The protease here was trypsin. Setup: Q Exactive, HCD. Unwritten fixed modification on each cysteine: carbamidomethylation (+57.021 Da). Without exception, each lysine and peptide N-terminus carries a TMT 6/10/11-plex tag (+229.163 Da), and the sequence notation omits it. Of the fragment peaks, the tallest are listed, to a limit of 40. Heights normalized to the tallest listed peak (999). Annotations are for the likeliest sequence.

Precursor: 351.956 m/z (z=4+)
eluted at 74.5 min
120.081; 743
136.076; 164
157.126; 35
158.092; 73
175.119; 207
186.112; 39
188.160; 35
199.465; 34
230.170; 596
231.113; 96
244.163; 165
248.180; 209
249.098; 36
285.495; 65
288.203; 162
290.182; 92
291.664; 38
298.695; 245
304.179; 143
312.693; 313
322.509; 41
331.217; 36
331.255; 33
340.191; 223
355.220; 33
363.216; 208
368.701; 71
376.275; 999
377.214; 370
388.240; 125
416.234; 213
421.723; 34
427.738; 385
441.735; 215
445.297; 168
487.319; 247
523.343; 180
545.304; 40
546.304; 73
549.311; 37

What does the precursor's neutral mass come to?
1403.795 Da, where the mass equals 4 times (m/z − 1.00728).

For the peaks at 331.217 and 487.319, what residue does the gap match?
The residue matching the gap of 156.102 is arginine (R), residue mass 156.101.

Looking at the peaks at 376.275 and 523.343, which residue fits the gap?
Taking the difference yields 147.068, in agreement with phenylalanine (F), residue mass 147.068.

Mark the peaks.
y1: 376.28
y2: 523.34
b1: 331.22
b2: 487.32
b2 2+: 244.16
b3 2+: 312.69
b4 2+: 377.21
b5 2+: 441.74
b3-NH3 2+: 304.18
b4-NH3 2+: 368.70
immonium F: 120.08
whole tag: 230.17

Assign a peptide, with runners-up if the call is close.
TRHEEFK (99%)

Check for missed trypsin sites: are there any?
Uncut after R2; total 1.